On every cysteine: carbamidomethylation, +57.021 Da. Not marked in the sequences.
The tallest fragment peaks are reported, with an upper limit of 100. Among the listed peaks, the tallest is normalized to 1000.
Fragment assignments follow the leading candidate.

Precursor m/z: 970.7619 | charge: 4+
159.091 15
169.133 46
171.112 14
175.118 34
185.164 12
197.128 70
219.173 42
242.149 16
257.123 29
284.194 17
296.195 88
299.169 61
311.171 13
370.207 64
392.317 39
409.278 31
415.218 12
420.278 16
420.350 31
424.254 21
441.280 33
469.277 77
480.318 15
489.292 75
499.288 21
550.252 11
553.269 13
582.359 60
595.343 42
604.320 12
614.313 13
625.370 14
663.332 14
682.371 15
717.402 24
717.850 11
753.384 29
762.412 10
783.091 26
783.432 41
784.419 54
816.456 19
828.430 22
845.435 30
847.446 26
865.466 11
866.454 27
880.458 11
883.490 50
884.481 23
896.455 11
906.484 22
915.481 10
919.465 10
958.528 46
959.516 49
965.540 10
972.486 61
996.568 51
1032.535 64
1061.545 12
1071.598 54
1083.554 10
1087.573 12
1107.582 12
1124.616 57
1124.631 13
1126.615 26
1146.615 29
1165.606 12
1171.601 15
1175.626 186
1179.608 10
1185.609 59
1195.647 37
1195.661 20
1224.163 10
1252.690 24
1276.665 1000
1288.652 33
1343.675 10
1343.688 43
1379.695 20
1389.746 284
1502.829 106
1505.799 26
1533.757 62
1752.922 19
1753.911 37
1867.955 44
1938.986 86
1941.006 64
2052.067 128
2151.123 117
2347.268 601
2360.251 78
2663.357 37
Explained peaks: -
Best match: no reliable match
Measured neutral mass: 3879.018 Da

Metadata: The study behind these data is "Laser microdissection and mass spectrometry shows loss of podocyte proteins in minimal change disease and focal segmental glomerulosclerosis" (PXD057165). The sample was sourced from Homo sapiens. Experimental condition: material: kidney glomeruli (laser-microdissected, FFPE biopsy); clinical group: membranous nephropathy. The digesting enzyme was trypsin. The data come from Q Exactive.